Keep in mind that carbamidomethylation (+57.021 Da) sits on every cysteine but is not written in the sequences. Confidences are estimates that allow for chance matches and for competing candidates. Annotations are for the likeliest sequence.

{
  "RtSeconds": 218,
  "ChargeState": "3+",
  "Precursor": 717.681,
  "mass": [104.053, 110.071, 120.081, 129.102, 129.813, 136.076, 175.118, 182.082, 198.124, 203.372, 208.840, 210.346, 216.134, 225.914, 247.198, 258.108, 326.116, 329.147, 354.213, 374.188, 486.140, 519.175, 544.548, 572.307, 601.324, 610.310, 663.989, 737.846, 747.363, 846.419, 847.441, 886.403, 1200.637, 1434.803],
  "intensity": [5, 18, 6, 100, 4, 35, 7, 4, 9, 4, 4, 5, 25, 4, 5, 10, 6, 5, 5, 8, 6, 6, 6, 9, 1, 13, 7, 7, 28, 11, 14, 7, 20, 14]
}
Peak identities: y(2) = 326.116, y(4) = 610.310, y(5) = 747.363, y(5)²⁺ = 374.188, y(9)²⁺ = 572.307, y(10) = 1200.637, b(2) = 216.134, b(2)-H2O = 198.124, int. QE = 258.108, imm H = 110.071, imm F = 120.081, imm Y = 136.076
Best candidate: SKQEYDEAGPSIVHRKCF
Match probability: 90%
Could also be: none
Theoretical neutral mass: 2150.0215 Da
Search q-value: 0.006

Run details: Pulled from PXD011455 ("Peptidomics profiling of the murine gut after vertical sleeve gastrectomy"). Biological source: Mus musculus. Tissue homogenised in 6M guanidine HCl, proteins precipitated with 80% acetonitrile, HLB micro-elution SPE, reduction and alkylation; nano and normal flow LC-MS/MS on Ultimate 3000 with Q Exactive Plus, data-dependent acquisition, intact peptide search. No enzymatic digestion preceded the measurement of these peptides.